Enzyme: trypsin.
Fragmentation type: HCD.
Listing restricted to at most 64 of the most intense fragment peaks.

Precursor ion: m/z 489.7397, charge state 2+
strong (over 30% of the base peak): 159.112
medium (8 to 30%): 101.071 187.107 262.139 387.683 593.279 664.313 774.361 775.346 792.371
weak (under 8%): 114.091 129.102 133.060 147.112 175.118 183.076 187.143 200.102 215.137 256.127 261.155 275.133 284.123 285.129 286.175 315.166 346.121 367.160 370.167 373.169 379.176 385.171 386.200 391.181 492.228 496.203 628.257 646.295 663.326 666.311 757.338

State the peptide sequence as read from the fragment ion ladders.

The precursor's neutral mass is 977.465 Da, given m/z 489.7397 and charge 2+.

y-ion series, C-terminus onward, starting at 19.018 (water plus a proton):
y1 147.112: +128.094 = K
y2 262.139: +115.027 = a gap consistent with D
y3 391.181: +129.042 = E
y4 492.228: +101.047 = T
y5 593.279: +101.051 = T
y6 664.313: +71.034 = A
y7 792.371: +128.058 = Q
The last y ion falls 186.10 short of MH+, which corresponds to a gap consistent with S + V

The b ions, taken from the N-terminus, build up from a proton (1.007):
b2 187.107: +186.100 = a gap consistent with S + V
b3 315.166: +128.059 = Q
b4 386.200: +71.034 = A

Result: [186.100 Da]QATTE[115.027 Da]K, incomplete where a mass is shown.

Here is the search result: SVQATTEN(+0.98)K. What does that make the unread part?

The gap of 186.100 is SV, calculated 186.100.
The gap of 115.027 is N(+0.98), calculated 115.027.
Total: 977.467 Da calculated, 977.465 Da from the precursor.

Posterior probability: 0.99
Ion assignments:
y1: 147.112
y2: 262.139
y3: 391.181
y4: 492.228
y5: 593.279
y6: 664.313
y7: 792.371
b2: 187.107
b3: 315.166
b4: 386.200
y1-H2O: 129.102
y3-H2O: 373.169
y7-H2O: 774.361
y7-NH3: 775.346
y7-H2O^2: 387.683
a2: 159.112
int(QA): 200.102
int(TEN(+0.98)): 346.121
imm. Q: 101.071